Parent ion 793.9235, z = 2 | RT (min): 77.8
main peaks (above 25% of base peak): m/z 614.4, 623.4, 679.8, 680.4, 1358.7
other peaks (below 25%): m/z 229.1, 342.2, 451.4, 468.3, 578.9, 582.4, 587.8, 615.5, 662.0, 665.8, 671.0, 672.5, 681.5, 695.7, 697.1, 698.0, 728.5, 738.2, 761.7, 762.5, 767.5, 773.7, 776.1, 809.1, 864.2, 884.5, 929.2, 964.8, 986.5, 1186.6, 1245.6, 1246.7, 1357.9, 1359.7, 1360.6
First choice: (+304.21)-YNPGSYSTAIPL 99%
PTMs: a TMTpro tag on the N-terminus | Precursor error: +0.7 ppm | Protein's organism: Homo sapiens | Observed mass: 1585.832 Da | Order not fixed by the main ion series: P3-Y6, S7-A9, P11-L12
Marked peaks: y2 +PL at 229.1, y3 +I at 342.2, b1 +(+304.21)-Y at 468.3, b2 +N at 582.4, b6 at 986.5, b9 +STA at 1245.6, b10 +I at 1358.7, b9 isotope at 1246.7, b10 isotope at 1359.7

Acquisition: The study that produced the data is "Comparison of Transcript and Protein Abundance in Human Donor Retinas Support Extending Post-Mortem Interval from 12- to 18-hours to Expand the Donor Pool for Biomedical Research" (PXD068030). Species sampled: Homo sapiens. Conditions of this sample: material: retina (macular punch inferior to fovea); mixed in multiplex: post-mortem interval 12 h and 18 h, 7 donors; fraction: high pH fraction 26% acetonitrile. Proteolytic enzyme: trypsin. Instrument: Orbitrap Eclipse, CID. Expect fragment mass errors of up to 0.5 m/z.